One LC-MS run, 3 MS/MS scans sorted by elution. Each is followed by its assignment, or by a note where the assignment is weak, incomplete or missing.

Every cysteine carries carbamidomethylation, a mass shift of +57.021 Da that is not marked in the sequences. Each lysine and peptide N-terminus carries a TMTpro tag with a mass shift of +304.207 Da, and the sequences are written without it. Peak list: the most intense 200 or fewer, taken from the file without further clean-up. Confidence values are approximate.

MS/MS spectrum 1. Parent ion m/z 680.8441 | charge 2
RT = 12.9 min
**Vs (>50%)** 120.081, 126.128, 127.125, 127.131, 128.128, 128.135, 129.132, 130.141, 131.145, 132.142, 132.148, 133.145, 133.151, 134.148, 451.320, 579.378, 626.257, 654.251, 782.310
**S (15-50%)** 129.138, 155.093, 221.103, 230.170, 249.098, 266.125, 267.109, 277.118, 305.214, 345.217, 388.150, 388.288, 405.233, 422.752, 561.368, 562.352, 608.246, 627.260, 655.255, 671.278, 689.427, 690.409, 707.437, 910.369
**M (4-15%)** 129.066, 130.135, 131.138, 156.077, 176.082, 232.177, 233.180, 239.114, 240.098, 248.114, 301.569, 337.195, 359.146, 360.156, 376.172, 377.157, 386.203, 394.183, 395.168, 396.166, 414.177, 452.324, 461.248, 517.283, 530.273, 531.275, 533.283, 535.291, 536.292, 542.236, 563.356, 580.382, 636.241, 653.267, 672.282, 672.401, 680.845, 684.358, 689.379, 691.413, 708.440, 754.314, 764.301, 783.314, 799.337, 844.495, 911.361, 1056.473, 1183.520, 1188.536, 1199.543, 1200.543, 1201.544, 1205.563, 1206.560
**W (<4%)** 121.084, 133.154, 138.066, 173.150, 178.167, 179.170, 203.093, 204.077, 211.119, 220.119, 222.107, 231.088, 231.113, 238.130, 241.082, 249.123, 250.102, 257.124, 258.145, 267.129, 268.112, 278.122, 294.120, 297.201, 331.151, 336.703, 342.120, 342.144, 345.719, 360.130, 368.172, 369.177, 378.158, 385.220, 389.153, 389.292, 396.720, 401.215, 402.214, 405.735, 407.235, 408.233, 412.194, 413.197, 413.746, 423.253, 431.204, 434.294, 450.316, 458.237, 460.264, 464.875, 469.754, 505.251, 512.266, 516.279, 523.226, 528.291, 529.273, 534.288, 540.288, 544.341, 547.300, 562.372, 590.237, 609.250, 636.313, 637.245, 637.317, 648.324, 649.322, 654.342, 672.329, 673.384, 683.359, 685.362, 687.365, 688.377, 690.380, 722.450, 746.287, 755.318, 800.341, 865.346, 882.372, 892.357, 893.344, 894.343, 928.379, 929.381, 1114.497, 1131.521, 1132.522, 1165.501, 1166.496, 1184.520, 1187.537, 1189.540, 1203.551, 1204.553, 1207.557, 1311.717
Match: unknown

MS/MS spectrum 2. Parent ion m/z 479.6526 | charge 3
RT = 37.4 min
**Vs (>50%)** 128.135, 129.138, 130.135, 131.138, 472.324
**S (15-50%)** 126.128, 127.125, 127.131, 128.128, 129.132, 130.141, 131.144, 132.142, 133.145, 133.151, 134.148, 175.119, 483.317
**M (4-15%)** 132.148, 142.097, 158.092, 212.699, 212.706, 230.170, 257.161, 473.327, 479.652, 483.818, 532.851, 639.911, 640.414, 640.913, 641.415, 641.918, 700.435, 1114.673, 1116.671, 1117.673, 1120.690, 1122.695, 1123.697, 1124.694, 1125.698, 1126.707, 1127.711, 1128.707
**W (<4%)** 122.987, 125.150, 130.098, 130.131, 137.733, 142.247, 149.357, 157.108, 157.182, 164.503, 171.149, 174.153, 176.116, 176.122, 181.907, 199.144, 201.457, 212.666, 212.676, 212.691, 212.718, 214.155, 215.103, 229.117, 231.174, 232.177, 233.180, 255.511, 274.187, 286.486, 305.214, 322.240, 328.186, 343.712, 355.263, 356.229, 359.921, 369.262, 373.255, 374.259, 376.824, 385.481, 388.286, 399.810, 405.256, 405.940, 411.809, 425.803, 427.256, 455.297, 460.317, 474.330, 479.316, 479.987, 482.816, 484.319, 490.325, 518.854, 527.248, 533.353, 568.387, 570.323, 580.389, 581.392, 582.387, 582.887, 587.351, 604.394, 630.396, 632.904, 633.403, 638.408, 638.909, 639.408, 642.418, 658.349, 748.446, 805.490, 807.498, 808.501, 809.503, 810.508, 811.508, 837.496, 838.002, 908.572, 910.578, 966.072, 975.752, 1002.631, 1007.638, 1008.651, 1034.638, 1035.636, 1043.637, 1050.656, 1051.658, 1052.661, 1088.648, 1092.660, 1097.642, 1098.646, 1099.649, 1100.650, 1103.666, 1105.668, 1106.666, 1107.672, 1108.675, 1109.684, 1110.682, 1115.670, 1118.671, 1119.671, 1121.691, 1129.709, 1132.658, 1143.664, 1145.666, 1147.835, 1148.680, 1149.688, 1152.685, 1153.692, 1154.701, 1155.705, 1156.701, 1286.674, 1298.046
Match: KLDVVVR 0.95
Calculated mass: 1435.9372 Da
Explained intensity: 74%
Order taken from the database: none
Peaks accounted for:
129.14 reporter
131.14 reporter
130.14 reporter
472.32 y4
128.14 reporter
128.13 reporter
127.13 reporter
133.15 reporter
132.14 reporter
130.14 reporter
129.13 reporter
175.12 y1
134.15 reporter
133.15 reporter
127.13 reporter
131.14 reporter
126.13 reporter
483.32 b3 2+
132.15 reporter
473.33 y4 13C
532.85 b4 2+
257.16 y2-NH3
483.82 b3 2+ 13C
158.09 y1-NH3
479.65 parent 3+
700.44 y6
199.14 internal VV
305.21 whole tag
373.26 y3
587.35 y5
479.99 parent 3+ 13C
274.19 y2
533.35 b4 2+ 13C
582.39 b5 2+
176.12 y1 13C
157.11 y1-H2O
171.15 internal VV-CO
570.32 y5-NH3
455.30 y4-NH3
356.23 y3-NH3
582.89 b5 2+ 13C
425.80 b2 2+
328.19 internal LDV
484.32 b3 2+ 13C2
474.33 y4 13C2
374.26 y3 13C
130.13 reporter
215.10 internal DV
369.26 b1 2+
427.26 internal LDVV
229.12 internal LD

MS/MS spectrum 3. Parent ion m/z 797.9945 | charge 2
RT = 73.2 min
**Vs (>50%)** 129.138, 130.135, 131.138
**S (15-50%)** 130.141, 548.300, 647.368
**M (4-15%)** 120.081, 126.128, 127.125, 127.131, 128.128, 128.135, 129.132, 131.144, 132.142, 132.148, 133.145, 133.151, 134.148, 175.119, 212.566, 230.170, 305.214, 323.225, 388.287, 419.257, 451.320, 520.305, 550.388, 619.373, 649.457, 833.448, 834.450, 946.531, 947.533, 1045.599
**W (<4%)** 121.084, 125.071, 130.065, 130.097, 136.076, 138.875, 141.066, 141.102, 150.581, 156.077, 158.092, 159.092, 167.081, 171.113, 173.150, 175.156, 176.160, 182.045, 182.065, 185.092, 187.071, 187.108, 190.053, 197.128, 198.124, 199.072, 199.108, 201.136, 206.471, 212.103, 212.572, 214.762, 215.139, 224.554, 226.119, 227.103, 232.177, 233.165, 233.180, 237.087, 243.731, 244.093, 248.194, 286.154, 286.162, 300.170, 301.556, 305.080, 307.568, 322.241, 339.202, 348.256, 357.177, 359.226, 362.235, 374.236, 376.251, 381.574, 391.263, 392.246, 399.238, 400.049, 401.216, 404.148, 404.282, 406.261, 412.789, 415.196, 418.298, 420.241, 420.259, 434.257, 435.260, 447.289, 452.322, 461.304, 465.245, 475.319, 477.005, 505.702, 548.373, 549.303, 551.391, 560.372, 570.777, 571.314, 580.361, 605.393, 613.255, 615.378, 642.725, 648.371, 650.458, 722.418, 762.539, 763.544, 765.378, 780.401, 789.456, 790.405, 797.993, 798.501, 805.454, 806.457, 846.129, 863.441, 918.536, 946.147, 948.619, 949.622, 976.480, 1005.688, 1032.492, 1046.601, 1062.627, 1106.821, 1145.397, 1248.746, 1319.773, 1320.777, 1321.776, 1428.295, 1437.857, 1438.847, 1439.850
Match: NEVWLVKV 0.80; alternatively something else 0.20
Peaks accounted for:
129.14 reporter
131.14 reporter
130.14 reporter
548.30 b2
647.37 b3
130.14 reporter
132.14 reporter
129.13 reporter
127.13 reporter
550.39 y2
128.14 reporter
131.14 reporter
833.45 b4
133.15 reporter
127.13 reporter
128.13 reporter
133.15 reporter
126.13 reporter
305.21 whole tag
946.53 b5
132.15 reporter
134.15 reporter
419.26 b1
649.46 y3
520.31 a2
1045.60 b6
619.37 a3
947.53 b5 13C
834.45 b4 13C
805.45 a4
948.62 y5
648.37 b3 13C
762.54 y4
159.09 immonium W
1046.60 b6 13C
549.30 b2 13C
551.39 y2 13C
949.62 y5 13C
806.46 a4 13C
797.99 parent 2+
391.26 a1
650.46 y3 13C
580.36 y7-NH3 2+
399.24 internal VWL
763.54 y4 13C
918.54 a5
420.26 b1 13C
798.50 parent 2+ 13C
415.20 internal EVW

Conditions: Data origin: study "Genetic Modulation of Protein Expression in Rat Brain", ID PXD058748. Species of origin: Rattus norvegicus. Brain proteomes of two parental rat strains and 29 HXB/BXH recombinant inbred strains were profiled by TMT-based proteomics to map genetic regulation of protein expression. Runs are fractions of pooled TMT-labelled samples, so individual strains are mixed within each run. Conditions of this sample: material: whole brain. Digestion enzyme: trypsin. For these measurements the instrument was Orbitrap Fusion and fragmentation was done by HCD.